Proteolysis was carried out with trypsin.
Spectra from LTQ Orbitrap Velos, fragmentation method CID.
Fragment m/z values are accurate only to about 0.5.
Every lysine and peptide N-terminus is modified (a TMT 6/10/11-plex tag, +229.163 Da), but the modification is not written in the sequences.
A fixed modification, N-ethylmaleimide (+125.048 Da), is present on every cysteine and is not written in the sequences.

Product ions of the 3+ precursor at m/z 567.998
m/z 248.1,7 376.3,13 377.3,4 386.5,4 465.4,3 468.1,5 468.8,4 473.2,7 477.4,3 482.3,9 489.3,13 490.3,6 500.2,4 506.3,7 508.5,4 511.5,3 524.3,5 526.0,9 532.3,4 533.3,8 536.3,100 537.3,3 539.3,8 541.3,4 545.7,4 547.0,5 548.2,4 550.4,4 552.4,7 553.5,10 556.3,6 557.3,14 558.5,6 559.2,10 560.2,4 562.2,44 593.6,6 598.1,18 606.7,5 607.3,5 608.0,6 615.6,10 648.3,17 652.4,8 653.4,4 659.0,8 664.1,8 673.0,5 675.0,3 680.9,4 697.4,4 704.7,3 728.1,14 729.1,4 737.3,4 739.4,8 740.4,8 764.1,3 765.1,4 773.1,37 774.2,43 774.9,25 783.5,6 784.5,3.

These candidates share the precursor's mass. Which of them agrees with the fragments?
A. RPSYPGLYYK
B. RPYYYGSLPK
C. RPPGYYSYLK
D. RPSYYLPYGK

C: RPPGYYSYLK. Matched b and y ions by option: 5 for A, 8 for B, 12 for C and 5 for D.

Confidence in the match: confident, 99%
Peaks accounted for: y1 at 376.3; y2 at 489.3; y3 at 652.4; y4 at 739.4; y6(2+) at 533.3; y9(2+) at 659.0; b6(2+) at 482.3; b7(2+) at 526.0; y1 13C at 377.3; y3 13C at 653.4